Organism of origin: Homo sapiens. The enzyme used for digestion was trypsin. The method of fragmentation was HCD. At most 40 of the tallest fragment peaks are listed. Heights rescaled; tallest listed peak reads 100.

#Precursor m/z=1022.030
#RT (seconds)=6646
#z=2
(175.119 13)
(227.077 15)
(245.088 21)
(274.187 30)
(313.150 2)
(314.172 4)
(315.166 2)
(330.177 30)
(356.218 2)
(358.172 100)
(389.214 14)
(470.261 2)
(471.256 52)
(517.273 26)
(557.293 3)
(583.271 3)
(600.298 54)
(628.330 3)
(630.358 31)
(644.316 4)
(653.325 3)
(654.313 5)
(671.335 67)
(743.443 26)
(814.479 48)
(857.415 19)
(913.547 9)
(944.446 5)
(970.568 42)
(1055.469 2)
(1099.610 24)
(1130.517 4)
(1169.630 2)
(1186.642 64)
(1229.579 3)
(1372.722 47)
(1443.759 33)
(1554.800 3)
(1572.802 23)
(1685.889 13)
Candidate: [Carbamyl]-SNILEAWSEGVALLQDVR [very high]
Mods: carbamylation on the N-terminus
Elemental formula: C89H143N25O30
Calculated monoisotopic mass: 2042.0433 Da
Backbone bonds with an ion: 16 of 17
Taxon: Homo sapiens
Stretches of unproven order: S1-N2
Ions assigned:
175.119 → y1
274.187 → y2
389.214 → y3
517.273 → y4
630.358 → y5
743.443 → y6
814.479 → y7
913.547 → y8
970.568 → y9
1099.610 → y10
1186.642 → y11
1372.722 → y12
1443.759 → y13
1572.802 → y14
1685.889 → y15
245.088 → b2
358.172 → b3
471.256 → b4
600.298 → b5
671.335 → b6
857.415 → b7
944.446 → b8
1130.517 → b10
1229.579 → b11
1554.800 → y14-H2O
227.077 → b2-H2O
583.271 → b5-NH3
653.325 → b6-H2O
654.313 → b6-NH3
1055.469 → b9-H2O
330.177 → a3
314.172 → internal LEA
356.218 → internal ILE
470.261 → internal NILE